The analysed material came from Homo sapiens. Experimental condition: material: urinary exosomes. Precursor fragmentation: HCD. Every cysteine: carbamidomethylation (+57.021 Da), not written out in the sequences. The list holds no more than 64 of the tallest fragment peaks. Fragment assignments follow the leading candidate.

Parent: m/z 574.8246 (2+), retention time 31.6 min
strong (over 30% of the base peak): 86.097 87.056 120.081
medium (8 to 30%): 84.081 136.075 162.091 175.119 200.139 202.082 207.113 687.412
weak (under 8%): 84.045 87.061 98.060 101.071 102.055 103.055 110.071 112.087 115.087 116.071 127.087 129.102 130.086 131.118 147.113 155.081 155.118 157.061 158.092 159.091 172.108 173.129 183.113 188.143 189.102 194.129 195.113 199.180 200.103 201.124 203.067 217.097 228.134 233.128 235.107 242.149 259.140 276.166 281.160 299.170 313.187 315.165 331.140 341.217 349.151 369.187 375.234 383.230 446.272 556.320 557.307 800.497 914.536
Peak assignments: 84.045 = immonium Q-NH3; 86.097 = immonium L/I; 87.056 = immonium N; 101.071 = immonium Q; 112.087 = immonium R-NH3; 120.081 = immonium F; 158.092 = y1-NH3; 172.108 = internal-QA-CO; 173.129 = internal-VT-CO; 175.119 = y1; 183.113 = internal-VT-H2O; 200.103 = internal-QA; 200.139 = internal-NL-CO; 201.124 = internal-VT; 202.082 = internal-SN; 207.113 = a2; 217.097 = b2-H2O; 228.134 = internal-NL; 235.107 = b2; 242.149 = internal-IQ; 259.140 = y2-NH3; 276.166 = y2; 299.170 = internal-QAV; 313.187 = internal-IQA; 315.165 = internal-SNL; 331.140 = b3-H2O; 341.217 = internal-NLI; 349.151 = b3; 375.234 = y3; 446.272 = y4; 556.320 = y5-H2O; 557.307 = b5-H2O; 687.412 = y6; 800.497 = y7; 914.536 = y8
First choice: FSNLIQAVTR 0.99
PTMs: none
Calculated mass: 1147.6350 Da
Explained intensity: 78%
Bond coverage: 7 of 9
Source protein: Aminopeptidase N (ANPEP, P15144)
Protein positions: 898-907
Species: Homo sapiens
Observed mass: 1147.635 Da
Residues whose order the peaks leave open: F1-S2, I5-Q6